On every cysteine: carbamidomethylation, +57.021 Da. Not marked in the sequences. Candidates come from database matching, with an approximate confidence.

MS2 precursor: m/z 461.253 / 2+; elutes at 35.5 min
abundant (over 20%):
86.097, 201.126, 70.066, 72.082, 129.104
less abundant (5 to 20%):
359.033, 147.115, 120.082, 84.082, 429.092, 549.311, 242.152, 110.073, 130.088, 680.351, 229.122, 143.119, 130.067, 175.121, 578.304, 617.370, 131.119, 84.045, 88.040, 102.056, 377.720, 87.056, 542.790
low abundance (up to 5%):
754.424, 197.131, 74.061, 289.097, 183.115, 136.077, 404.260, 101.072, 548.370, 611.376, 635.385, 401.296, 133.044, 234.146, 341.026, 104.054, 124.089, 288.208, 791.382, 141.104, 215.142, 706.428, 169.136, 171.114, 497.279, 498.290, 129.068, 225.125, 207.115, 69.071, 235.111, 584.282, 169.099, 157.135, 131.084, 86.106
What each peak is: 147.115 y1 +K, 234.146 y2 +S, 549.311 y5 +PAF, 680.351 y6 +M, 242.152 b2 +IQ, 129.104 y1-H2O, 130.088 y1-NH3, 791.382 y7-NH3, 225.125 b2-NH3, 70.066 immonium P, 84.045 immonium Q-NH3, 84.082 immonium K-NH3, 86.097 immonium L/I, 101.072 immonium Q, 104.054 immonium M, 120.082 immonium F
Rank 1: IQMPAFSK
Probability correct: 55%
Measured neutral mass: 920.491 Da

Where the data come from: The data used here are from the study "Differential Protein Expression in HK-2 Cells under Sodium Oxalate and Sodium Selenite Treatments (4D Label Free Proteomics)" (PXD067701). Sample: Homo sapiens. Experimental condition: strain: HK-2; material: cells; treatment: sodium oxalate. Digestion: trypsin. Instrument used: Q Exactive. Fragmentation used: HCD.